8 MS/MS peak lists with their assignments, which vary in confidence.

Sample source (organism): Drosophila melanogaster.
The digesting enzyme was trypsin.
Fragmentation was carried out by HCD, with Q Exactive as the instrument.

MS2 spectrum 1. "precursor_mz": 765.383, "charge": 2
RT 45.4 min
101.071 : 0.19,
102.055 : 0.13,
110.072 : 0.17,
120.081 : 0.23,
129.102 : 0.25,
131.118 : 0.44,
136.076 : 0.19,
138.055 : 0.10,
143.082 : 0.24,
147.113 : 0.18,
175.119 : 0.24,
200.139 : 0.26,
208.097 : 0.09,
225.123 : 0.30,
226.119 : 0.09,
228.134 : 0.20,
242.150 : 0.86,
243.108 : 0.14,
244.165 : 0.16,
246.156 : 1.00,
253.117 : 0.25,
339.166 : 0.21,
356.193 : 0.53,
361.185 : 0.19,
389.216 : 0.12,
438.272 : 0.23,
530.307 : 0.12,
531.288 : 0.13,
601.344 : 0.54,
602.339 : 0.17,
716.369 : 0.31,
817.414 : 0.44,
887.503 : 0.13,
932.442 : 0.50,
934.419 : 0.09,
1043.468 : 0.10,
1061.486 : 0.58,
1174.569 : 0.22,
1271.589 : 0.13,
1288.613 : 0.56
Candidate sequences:
#1 LQNLEDTNAGLN[Deamidated]AR	0.60
#2 LQNLEDTN[Deamidated]AGLNAR	0.35
The doubt is over which residue is modified.
Fragment ions, assuming the first: 246.156 y2 | 242.150 b2 | 1061.486 y10 | 1288.613 y12 | 356.193 b3 | 932.442 y9 | 817.414 y8 | 716.369 y7 | 225.123 b2-NH3 | 200.139 int(NL-CO) | 175.119 y1 | 1174.569 y11 | 339.166 b3-NH3 | 228.134 int(NL) | 101.071 Imm-Q | 361.185 y3 | 243.108 int(QN) | 1271.589 y12-NH3 | 102.055 Imm-E | 531.288 y5 | 1043.468 y10-H2O

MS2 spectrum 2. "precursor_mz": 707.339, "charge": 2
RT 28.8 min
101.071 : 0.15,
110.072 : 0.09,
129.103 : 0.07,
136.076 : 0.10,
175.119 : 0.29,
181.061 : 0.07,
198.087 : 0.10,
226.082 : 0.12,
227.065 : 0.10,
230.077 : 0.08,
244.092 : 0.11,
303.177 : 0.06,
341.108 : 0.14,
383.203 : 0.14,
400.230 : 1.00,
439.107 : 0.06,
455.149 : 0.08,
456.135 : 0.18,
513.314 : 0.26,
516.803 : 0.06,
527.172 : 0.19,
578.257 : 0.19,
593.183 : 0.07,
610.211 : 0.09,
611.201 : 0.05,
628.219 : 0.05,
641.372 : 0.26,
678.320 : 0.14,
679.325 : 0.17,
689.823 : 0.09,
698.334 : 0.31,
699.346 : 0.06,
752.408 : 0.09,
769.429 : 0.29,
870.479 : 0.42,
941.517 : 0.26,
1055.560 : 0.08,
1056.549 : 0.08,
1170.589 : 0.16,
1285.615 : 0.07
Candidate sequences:
#1 QDNN[Deamidated]ATQQLPQR	0.55
#2 QDN[Deamidated]NATQQLPQR	0.40
The doubt is over which residue is modified.
Fragment ions, assuming the first: 400.230 y3 | 870.479 y7 | 698.334 parent-H2O++ | 175.119 y1 | 769.429 y6 | 941.517 y8 | 513.314 y4 | 641.372 y5 | 527.172 b5-NH3 | 456.135 b4-NH3 | 1170.589 y10 | 101.071 a1 | 383.203 y3-NH3 | 341.108 b3-NH3 | 226.082 b2-H2O | 244.092 b2 | 227.065 b2-NH3 | 752.408 y6-NH3 | 455.149 b4-H2O | 1056.549 y9 | 230.077 int(DN) | 1285.615 y11 | 303.177 y2 | 628.219 b6-NH3

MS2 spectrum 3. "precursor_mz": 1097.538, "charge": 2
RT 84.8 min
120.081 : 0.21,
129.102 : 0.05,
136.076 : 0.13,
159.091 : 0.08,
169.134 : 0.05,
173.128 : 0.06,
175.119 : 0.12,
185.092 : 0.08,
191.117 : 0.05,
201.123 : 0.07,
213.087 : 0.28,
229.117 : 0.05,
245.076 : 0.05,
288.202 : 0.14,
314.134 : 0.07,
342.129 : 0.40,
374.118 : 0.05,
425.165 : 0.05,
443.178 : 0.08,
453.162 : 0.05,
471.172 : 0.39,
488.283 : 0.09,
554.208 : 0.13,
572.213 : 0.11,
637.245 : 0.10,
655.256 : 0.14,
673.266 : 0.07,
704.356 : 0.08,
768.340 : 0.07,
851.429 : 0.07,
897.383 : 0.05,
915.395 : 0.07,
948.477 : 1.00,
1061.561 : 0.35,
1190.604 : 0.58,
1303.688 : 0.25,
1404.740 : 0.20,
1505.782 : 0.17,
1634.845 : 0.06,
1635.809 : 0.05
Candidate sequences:
#1 FAPDEETTIELPFSEAELR	0.90
Modifications: none
Matched intensity: 75%
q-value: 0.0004
Fragment ions: 948.477 y8 | 1190.604 y10 | 342.129 int(PDE) | 471.172 int(PDEE) | 1061.561 y9 | 213.087 int(PD) | 1303.688 y11 | 120.081 Imm-F | 1404.740 y12 | 1505.782 y13 | 288.202 y2 | 175.119 y1 | 488.283 y4 | 704.356 y6 | 185.092 int(PD-CO) | 851.429 y7 | 673.266 int(PDEETT) | 191.117 a2 | 374.118 int(DEE) | 245.076 int(DE)

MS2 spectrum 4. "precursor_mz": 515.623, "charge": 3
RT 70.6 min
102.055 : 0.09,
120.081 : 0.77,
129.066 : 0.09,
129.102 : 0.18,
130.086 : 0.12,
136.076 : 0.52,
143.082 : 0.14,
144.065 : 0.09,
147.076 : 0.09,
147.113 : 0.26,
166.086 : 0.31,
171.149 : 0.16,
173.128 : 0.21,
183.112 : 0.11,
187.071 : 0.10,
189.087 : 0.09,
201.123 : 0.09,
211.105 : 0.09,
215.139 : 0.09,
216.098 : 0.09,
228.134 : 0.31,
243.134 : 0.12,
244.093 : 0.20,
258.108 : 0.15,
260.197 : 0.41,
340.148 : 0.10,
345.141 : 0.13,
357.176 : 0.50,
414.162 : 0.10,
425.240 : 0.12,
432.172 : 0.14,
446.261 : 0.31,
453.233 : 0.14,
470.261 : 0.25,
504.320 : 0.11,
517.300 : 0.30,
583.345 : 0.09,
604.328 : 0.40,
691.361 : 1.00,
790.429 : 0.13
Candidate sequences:
#1 LNELLATVSSAGEIK	0.99
Modifications: none
Matched intensity: 70%
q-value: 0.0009
Fragment ions: 691.361 y7 | 357.176 b3 | 260.197 y2 | 604.328 y6 | 228.134 b2 | 446.261 y4 | 517.300 y5 | 147.113 y1 | 470.261 b4 | 173.128 int(TV-CO) | 244.093 int(NE) | 129.102 y1-H2O | 258.108 int(AGE) | 453.233 b4-NH3 | 790.429 y8 | 345.141 int(SAGE) | 243.134 int(EL) | 130.086 y1-NH3 | 183.112 int(TV-H2O) | 187.071 int(GE) | 340.148 b3-NH3 | 215.139 int(EL-CO) | 129.066 int(AG) | 216.098 int(SAG) | 102.055 Imm-E | 211.105 b2-NH3 | 201.123 int(TV) | 583.345 b5

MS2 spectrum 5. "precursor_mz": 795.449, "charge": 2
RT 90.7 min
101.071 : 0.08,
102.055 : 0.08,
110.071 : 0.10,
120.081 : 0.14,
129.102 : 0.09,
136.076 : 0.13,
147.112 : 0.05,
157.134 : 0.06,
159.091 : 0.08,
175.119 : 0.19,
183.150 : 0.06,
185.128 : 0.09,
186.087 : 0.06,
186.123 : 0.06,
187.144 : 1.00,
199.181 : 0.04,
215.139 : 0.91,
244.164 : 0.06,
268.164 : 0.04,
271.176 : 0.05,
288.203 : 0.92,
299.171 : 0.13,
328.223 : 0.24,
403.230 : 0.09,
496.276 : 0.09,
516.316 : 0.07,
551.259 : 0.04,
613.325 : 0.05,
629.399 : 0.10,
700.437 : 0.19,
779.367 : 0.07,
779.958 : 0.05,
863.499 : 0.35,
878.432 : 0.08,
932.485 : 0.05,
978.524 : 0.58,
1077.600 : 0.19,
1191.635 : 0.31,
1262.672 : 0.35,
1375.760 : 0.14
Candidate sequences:
#1 TLLANVDYALLDLR	0.99
Modifications: none
Matched intensity: 84%
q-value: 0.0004
Fragment ions: 187.144 a2 | 288.203 y2 | 215.139 b2 | 978.524 y8 | 863.499 y7 | 1262.672 y11 | 1191.635 y10 | 328.223 b3 | 175.119 y1 | 700.437 y6 | 1077.600 y9 | 1375.760 y12 | 136.076 Imm-Y | 299.171 int(LAN) | 629.399 y5 | 403.230 y3 | 185.128 int(LA) | 496.276 b5-NH3 | 516.316 y4 | 186.087 int(AN) | 157.134 int(LA-CO) | 271.176 y2-NH3

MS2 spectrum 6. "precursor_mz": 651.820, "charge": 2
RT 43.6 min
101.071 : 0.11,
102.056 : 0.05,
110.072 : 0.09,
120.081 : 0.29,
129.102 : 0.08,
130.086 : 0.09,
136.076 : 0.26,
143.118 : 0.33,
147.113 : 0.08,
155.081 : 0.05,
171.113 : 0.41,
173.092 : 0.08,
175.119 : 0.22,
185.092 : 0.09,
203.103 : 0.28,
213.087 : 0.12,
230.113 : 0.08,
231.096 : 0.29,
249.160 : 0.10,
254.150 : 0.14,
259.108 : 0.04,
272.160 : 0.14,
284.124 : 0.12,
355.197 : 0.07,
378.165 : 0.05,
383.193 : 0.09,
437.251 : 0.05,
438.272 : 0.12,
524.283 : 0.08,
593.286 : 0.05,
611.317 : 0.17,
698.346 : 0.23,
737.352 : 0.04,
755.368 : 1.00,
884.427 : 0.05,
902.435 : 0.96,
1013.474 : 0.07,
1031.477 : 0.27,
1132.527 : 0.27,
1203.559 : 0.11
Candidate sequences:
#1 VATEFGSSSYVR	0.99
Modifications: none
Matched intensity: 85%
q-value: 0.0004
Fragment ions: 755.368 y7 | 902.435 y8 | 171.113 b2 | 143.118 a2 | 231.096 int(TE) | 120.081 Imm-F | 203.103 int(TE-CO) | 1132.527 y10 | 1031.477 y9 | 136.076 Imm-Y | 698.346 y6 | 175.119 y1 | 611.317 y5 | 254.150 b3-H2O | 272.160 b3 | 213.087 int(TE-H2O) | 1203.559 y11 | 383.193 b4-H2O | 173.092 int(AT) | 524.283 y4 | 1013.474 y9-H2O | 437.251 y3 | 102.056 Imm-E | 155.081 int(AT-H2O) | 378.165 int(TEF) | 593.286 y11-H2O++ | 884.427 y8-H2O | 737.352 y7-H2O

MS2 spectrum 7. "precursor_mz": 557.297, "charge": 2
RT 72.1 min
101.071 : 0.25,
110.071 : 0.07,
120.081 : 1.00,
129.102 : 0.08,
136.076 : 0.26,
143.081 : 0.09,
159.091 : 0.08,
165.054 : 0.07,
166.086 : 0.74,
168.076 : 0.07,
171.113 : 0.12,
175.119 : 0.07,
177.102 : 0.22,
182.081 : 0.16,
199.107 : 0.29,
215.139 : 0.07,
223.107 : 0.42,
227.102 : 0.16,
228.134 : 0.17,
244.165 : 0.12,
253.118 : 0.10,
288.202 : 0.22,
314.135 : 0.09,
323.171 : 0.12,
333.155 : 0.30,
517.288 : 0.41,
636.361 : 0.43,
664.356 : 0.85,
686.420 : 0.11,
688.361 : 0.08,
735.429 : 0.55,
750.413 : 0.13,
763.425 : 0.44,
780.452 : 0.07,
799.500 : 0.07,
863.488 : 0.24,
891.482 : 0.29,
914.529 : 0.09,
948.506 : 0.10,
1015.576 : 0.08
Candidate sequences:
#1 RFVNFVQGF	0.99
Modifications: none
Matched intensity: 67%
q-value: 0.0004
Fragment ions: 120.081 Imm-F | 664.356 b5 | 166.086 y1 | 735.429 a6 | 763.425 b6 | 636.361 a5 | 223.107 y2 | 517.288 b4 | 333.155 y3-H2O | 891.482 b7 | 101.071 Imm-Q | 863.488 a7 | 228.134 int(VQ) | 948.506 b8

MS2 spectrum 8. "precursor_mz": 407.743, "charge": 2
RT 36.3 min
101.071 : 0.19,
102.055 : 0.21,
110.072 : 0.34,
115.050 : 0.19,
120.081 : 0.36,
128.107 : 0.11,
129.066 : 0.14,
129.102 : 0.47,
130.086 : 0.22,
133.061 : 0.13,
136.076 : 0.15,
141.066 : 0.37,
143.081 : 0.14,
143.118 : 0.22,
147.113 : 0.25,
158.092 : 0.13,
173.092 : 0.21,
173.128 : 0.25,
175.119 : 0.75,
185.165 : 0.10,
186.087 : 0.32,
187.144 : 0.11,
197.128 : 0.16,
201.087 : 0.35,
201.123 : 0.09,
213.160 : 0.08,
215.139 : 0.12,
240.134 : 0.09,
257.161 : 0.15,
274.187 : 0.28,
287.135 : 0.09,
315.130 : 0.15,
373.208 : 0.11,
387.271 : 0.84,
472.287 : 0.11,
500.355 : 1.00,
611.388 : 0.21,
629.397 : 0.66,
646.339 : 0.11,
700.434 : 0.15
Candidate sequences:
#1 GGAEILVR	0.99
Modifications: none
Matched intensity: 61%
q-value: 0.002
Fragment ions: 500.355 y4 | 387.271 y3 | 175.119 y1 | 629.397 y5 | 201.087 int(AE) | 186.087 b3 | 274.187 y2 | 173.092 int(AE-CO) | 102.055 Imm-E | 611.388 y5-H2O | 101.071 int(GA-CO) | 115.050 b2 | 315.130 b4 | 257.161 y2-NH3 | 700.434 y6 | 129.066 int(GA) | 158.092 a3 | 185.165 int(LV-CO) | 287.135 a4 | 213.160 int(LV)